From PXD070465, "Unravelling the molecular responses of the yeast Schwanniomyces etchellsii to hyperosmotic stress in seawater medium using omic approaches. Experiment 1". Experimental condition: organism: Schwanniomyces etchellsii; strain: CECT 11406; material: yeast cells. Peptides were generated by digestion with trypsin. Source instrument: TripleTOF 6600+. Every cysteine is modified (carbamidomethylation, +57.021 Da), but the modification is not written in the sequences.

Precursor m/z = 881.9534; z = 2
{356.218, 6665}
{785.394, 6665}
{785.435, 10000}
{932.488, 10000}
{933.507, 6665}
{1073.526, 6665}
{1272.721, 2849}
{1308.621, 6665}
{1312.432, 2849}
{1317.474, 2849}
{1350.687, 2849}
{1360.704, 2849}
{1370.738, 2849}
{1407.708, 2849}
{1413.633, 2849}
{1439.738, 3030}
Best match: LLEVDNFFPADVVER
How sure: strong, 90%
PTMs: none
Mass error: -0.9 ppm
Measured neutral mass: 1761.892 Da
Stretches of unproven order: L1-E3, D5-F7, F8-V12, V13-R15
What each peak is: 356.218 (b(3)); 932.488 (y(8)); 1308.621 (y(11)); 1360.704 (b(12)); 1407.708 (y(12))